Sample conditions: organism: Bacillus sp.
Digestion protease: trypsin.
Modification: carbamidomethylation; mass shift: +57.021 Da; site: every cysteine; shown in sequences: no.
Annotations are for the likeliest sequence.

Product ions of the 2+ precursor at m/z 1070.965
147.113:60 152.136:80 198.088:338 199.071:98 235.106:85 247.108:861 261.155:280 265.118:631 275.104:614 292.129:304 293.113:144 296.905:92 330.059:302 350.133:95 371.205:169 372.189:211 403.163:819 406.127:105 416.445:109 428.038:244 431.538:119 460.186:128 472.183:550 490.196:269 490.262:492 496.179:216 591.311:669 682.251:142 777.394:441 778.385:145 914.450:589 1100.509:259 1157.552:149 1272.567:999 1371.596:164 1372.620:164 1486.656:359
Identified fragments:
147.113,y1 +K
261.155,y2 +N
490.262,y4 +TQ
591.311,y5 +T
777.394,y6 +W
914.450,y7 +H
1100.509,y9 +AD
1272.567,y11 +GD
1486.656,y13 +DV
293.113,b2 +EY
371.205,y3-H2O
372.189,y3-NH3
275.104,b2-H2O
403.163,b3-H2O
490.196,b4-H2O
265.118,a2
235.106,int(SF)
292.129,int(YQ)
350.133,int(SFD)
Leading candidate: EYQSFDVGDADHWTTQNK
Assignment confidence: almost certain
Mods: none | Formula: C93H129N25O34 | Calculated monoisotopic mass: 2139.9134 Da | Matched intensity: 65% | Bonds covered: 10 of 17 | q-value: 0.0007 | Order not shown by the fragments: E1-Y2, Q3-F5, D6-V7, G8-D9, A10-D11, T15-Q16